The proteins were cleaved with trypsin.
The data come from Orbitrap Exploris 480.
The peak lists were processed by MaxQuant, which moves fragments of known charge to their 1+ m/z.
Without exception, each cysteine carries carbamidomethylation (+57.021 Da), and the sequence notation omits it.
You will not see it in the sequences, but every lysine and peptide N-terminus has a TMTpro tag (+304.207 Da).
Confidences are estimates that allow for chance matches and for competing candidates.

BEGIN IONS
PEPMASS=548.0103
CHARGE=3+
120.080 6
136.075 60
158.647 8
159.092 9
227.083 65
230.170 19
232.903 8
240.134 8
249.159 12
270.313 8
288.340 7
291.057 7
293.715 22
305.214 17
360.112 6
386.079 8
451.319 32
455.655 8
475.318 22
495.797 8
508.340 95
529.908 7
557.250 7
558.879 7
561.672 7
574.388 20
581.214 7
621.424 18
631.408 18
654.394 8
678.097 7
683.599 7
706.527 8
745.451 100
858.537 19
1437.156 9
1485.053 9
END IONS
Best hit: GLVGNIYLGK, 0.99
Formula: C64[13C]14H130N14[15N]4O19
Calculated monoisotopic mass: 1641.0111 Da
Share of listed intensity explained: 58%
Cleavages seen: 8 of 9
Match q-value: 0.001
Observed mass: 1641.009 Da
Stretches of unproven order: G1-L2
Peaks accounted for:
136.075  imm Y
305.214  intact tag
451.319  y1
475.318  b2
508.340  y2
574.388  b3
621.424  y3
631.408  b4
745.451  b5
858.537  b6